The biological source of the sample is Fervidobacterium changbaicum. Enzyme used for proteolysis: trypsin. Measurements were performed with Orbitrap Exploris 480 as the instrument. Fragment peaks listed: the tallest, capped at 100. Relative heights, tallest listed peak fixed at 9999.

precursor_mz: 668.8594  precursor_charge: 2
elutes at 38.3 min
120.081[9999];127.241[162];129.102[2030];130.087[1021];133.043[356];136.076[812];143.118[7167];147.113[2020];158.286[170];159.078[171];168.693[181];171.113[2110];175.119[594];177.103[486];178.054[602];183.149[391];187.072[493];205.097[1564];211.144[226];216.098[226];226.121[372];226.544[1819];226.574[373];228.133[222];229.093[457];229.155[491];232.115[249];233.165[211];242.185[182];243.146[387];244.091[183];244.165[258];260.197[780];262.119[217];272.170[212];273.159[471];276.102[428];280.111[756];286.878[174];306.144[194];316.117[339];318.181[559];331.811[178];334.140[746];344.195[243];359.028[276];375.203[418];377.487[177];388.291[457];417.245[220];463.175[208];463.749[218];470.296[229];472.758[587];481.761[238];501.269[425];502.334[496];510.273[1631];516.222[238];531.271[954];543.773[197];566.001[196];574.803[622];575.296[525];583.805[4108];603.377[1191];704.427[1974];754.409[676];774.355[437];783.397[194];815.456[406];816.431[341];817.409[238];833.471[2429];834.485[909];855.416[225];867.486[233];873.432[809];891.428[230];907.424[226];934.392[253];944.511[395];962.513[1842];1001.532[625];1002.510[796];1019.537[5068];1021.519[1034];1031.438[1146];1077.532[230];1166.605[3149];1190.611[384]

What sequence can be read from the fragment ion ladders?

The precursor at m/z 668.8594 with charge 2+ has a neutral mass of 1335.704 Da.

y-ion series, C-terminus onward, starting at 19.018 (water plus a proton):
y1 147.113: +128.095 = K
y2 260.197: +113.084 = L/I
y3 388.291: +128.094 = K
y4 502.334: +114.043 = N
y5 603.377: +101.043 = T
y6 704.427: +101.050 = T
y7 833.471: +129.044 = E
y8 962.513: +129.042 = E
y9 1019.537: +57.024 = G
y10 1166.605: +147.068 = F
The gap from the last y ion to the whole peptide (MH+) is 170.11, which corresponds to a gap (could be A + V, or G + L/I, in either order)

b ions read from the N-terminal end; the starting point is a proton (1.007):
b2 171.113: +170.106 = a gap (could be A + V, or G + L/I, in either order)
b3 318.181: +147.068 = F
b4 375.203: +57.022 = G
b? 1077.532: +702.329 = an unresolved gap
b? 1190.611: +113.079 = L/I
What is left from the last b ion to MH+ less water: 128.09 = K

What the steps support is (170.106 Da)FGEETTNKLK; they leave the rest open. Leu and Ile weigh the same, so both are written L.

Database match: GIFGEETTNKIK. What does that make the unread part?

- GI: calculated 170.106, observed 170.106
Whole peptide: calculated 1335.703 Da, measured 1335.704.

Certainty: 0.99
Peak assignments:
ion	m/z
imm. F	120.081
y1-H2O	129.102
y1-NH3	130.087
a2	143.118
y1	147.113
internal GE-CO	159.078
b2	171.113
internal FG-CO	177.103
internal GE	187.072
internal FG	205.097
internal TN	216.098
y2-H2O	242.185
internal NK	243.146
y2	260.197
internal GEE	316.117
b3	318.181
internal FGE	334.140
internal TNK	344.195
b4	375.203
y3	388.291
y7²⁺	417.245
y8-H2O²⁺	472.758
y8²⁺	481.761
y9-H2O²⁺	501.269
y4	502.334
y9²⁺	510.273
y10-H2O²⁺	574.803
y10-NH3²⁺	575.296
y10²⁺	583.805
y5	603.377
y6	704.427
y7-H2O	815.456
y7	833.471
y8-H2O	944.511
y8	962.513
y9-H2O	1001.532
y9-NH3	1002.510
y9	1019.537
b10	1077.532
y10	1166.605
b11	1190.611